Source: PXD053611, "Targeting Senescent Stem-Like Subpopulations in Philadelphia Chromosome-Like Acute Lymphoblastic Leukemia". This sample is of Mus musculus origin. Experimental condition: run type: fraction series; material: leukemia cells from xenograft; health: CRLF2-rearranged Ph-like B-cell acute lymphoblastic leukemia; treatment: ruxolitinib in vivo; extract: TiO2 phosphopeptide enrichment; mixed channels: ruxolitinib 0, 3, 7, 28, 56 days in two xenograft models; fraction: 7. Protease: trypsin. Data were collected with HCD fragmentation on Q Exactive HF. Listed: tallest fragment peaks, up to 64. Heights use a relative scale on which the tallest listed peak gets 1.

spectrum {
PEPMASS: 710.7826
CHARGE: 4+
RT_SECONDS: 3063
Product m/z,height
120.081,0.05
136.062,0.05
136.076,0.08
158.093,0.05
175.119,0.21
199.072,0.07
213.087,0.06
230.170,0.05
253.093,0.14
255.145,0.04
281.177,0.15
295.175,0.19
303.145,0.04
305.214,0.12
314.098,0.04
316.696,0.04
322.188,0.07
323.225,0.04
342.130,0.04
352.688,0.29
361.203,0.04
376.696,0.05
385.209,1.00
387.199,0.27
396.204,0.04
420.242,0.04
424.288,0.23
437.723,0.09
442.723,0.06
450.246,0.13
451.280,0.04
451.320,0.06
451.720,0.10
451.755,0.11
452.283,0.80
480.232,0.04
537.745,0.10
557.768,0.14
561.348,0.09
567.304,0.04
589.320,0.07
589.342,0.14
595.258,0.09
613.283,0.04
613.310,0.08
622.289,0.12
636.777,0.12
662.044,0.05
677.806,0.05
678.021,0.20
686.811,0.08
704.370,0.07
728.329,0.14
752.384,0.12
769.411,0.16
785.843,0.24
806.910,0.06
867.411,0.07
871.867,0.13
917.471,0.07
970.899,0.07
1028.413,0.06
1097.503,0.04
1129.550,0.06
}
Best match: (tmtpro)-FHDS(ph)EGDDT(ph)EETEDYRQFR
Confidence in the match: confident, 99%
Precursor mass error: +1.4 ppm | Intensity explained: 76% | Bond coverage: 11 of 18 | Source protein: Bcl-2-associated transcription factor 1 (Bclaf1, Q8K019) | Organism: Mus musculus | Neutral mass: 2839.101 Da | Stretches of unproven order: S4-T9, T12-E13, Y15-R16
Explained peaks: 120.081 = imm. F; 136.076 = imm. Y; 158.093 = y1-NH3; 175.119 = y1; 253.093 = int(HD); 295.175 = b2++; 305.214 = cleaved tag; 322.188 = y2; 352.688 = b3++; 376.696 = y5-NH3++; 385.209 = y5++; 387.199 = b4-H3PO4++; 424.288 = a1; 442.723 = y6++; 450.246 = y3; 451.720 = b5-H3PO4++; 452.283 = b1; 480.232 = b6-H3PO4++; 537.745 = b7-H3PO4++; 557.768 = y8++; 561.348 = a2; 589.320 = y4-NH3; 589.342 = b2; 595.258 = b8-H3PO4++; 613.283 = y9-H2O++; 622.289 = y9++; 677.806 = y10-H2O++; 686.811 = y10++; 704.370 = b3; 728.329 = y11-H3PO4++; 752.384 = y5-NH3; 769.411 = y5; 785.843 = y12-H3PO4++; 867.411 = y6-NH3; 871.867 = y14-H3PO4++; 1097.503 = y8-NH3